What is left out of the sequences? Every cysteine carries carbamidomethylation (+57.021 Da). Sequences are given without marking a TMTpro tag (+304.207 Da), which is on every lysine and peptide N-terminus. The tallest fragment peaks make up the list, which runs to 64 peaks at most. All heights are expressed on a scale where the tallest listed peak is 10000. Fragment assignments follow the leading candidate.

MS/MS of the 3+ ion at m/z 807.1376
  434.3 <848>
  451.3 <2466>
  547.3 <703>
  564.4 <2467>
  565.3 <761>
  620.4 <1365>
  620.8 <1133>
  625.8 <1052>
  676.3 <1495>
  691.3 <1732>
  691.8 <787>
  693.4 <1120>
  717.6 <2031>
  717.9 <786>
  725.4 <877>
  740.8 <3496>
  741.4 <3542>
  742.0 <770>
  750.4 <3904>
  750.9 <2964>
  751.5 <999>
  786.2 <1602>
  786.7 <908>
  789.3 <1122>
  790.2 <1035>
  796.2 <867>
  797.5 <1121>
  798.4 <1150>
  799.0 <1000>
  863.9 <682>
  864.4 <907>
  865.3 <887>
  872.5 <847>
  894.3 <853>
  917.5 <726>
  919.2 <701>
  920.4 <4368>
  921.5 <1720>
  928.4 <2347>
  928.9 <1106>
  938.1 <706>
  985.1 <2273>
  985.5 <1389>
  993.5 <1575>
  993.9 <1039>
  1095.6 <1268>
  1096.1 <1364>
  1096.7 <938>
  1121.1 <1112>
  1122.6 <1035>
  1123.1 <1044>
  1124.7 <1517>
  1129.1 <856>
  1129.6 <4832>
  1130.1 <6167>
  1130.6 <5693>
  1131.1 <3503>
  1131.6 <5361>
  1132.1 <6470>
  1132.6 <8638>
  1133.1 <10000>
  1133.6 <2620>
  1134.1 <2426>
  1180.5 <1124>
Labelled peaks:
y1: 451.3
y2: 564.4
y3: 693.4
y7++: 750.4
y9++: 872.5
y11++: 993.5
b2: 547.3
b3: 676.3
b5: 920.4
b7: 1180.5
b1 or y1-NH3: 434.3
y2 13C: 565.3
b5 13C: 921.5
Proposed sequence: ELEEDFIKNELK - almost certain, 99%
Chemical formula: C91[13C]21H182N18[15N]6O33
Theoretical neutral mass: 2418.3828 Da
Error: +3.4 ppm
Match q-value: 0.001
Observed mass: 2418.391 Da

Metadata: In terms of species, the sample is from Macaca mulatta. The peptides result from digestion with trypsin. Spectra from Orbitrap Fusion. Fragments were measured at unit resolution, so match them within 0.5 m/z.